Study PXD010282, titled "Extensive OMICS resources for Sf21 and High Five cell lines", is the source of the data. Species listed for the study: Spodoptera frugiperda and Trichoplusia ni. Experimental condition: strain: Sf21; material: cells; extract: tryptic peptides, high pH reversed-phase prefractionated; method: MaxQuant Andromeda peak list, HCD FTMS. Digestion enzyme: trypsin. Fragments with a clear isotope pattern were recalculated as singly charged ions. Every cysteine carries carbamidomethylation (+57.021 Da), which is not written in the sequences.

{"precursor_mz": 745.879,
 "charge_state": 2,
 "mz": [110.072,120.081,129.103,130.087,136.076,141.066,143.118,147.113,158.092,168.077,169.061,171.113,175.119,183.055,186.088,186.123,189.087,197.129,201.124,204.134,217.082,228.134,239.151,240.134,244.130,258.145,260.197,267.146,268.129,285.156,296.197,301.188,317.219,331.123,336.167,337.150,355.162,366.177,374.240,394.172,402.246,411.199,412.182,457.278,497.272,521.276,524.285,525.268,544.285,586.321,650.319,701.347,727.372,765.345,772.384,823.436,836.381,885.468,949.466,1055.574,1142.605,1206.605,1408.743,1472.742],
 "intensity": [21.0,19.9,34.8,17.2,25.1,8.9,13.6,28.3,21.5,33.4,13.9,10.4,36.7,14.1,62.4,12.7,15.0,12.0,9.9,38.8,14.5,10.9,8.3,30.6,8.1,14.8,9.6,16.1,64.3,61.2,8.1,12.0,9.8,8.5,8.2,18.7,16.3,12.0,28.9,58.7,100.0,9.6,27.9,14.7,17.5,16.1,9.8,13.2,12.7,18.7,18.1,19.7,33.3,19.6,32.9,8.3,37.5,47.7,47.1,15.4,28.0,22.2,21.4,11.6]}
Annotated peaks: 268.129 b(3)-NH3, 186.088 b(2), 285.156 b(3), 885.468 y(9)-CH4SO, 949.466 y(9), 204.134 y(2), 836.381 y(8), 129.103 y(1)-H2O, 168.077 b(2)-H2O, 772.384 y(8)-CH4SO, 240.134 int. SGI-H2O, 374.240 y(4), 147.113 y(1), 1142.605 y(12)-CH4SO, 412.182 b(5)-NH3, 1206.605 y(12), 158.092 a(2), 701.347 y(7)-CH4SO, 765.345 y(7), 586.321 y(6)-CH4SO, 650.319 y(6), 130.087 y(1)-NH3, 355.162 b(4)-NH3, 267.146 b(3)-H2O, 521.276 y(5), 1055.574 y(11)-CH4SO, 258.145 int. SGI, 457.278 y(5)-CH4SO, 169.061 b(2)-NH3, 143.118 int. GI-CO, 525.268 b(6)-NH3, 186.123 y(2)-H2O, 228.134 int. GLG, 171.113 int. GI, 317.219 y(3), 524.285 b(6)-H2O, 411.199 b(5)-H2O, 823.436 b(9)-H2O, 244.130 int. GVS
Best hit: QGVSGILADEM(ox)GLGK (prob. 99%)
Intensity explained: 65%
Bonds covered: 11 of 14
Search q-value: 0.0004
Neutral mass: 1489.743 Da